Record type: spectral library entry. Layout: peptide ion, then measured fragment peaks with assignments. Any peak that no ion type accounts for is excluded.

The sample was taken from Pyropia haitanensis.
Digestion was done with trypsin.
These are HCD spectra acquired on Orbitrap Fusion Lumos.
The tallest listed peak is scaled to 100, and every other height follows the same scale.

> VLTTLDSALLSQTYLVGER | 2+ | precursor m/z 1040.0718
1052.542 100 <y9>
1165.627 74 <y10>
1551.800 69 <y14>
1278.710 68 <y11>
710.376 51 <y13-NH3^2+>
1436.783 43 <y13>
1349.739 35 <y12>
361.187 24 <y3>
837.448 23 <y7>
965.504 20 <y8>
Conf.: 0.99

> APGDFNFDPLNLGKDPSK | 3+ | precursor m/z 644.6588
331.199 100 <y3>
864.357 88 <b8>
858.473 67 <y8>
631.350 66 <y6>
1068.610 43 <y10>
744.430 32 <y7>
602.256 29 <b6>
534.811 22 <y10^2+>
270.111 21 <int. PGD>
1051.565 17 <y10-NH3>
841.456 17 <y8-NH3>
341.143 17 <b4>
801.395 16 <b15^2+>
488.206 16 <b5>
446.224 15 <y4>
234.144 14 <y2>
585.223 14 <b6-NH3>
325.189 14 <int. PLN>
262.119 10 <int. FN>
263.104 10 <int. DF>
216.135 9 <y2-H2O>
169.098 8 <b2>
Conf.: 0.99